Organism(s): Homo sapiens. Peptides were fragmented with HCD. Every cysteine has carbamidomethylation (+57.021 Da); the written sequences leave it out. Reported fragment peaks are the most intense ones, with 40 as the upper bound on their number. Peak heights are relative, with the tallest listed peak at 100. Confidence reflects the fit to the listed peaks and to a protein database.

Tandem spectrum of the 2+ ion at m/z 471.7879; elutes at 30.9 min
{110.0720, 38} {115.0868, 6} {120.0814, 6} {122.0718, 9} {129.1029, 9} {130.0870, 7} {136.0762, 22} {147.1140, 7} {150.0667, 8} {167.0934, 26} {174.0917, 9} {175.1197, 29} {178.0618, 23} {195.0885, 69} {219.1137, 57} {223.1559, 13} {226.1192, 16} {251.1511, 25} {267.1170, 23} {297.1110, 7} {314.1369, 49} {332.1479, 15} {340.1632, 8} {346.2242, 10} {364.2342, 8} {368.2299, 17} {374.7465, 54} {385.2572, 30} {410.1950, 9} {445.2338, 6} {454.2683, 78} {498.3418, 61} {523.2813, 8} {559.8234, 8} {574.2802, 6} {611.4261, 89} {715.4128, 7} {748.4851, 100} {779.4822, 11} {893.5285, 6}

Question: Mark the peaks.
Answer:
* 175.1197 = y1
* 385.2572 = y3
* 498.3418 = y4
* 611.4261 = y5
* 748.4851 = y6
* 374.7465 = y6++
* 195.0885 = b2
* 332.1479 = b3
* 445.2338 = b4
* 368.2299 = y3-NH3
* 314.1369 = b3-H2O
* 167.0934 = a2
* 223.1559 = int. HL-CO
* 251.1511 = int. HL
* 364.2342 = int. HLL
* 110.0720 = immonium H

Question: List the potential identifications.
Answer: GHHLLPLR
Reliability: 99%
Runners-up: none

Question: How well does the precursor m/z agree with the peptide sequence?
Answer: m/z (calc) = 471.7852; error = +5.6 ppm.

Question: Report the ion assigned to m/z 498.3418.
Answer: You are looking at y4 at m/z 498.3418, which corresponds to the last 4 residues (LPLR), charge 1+.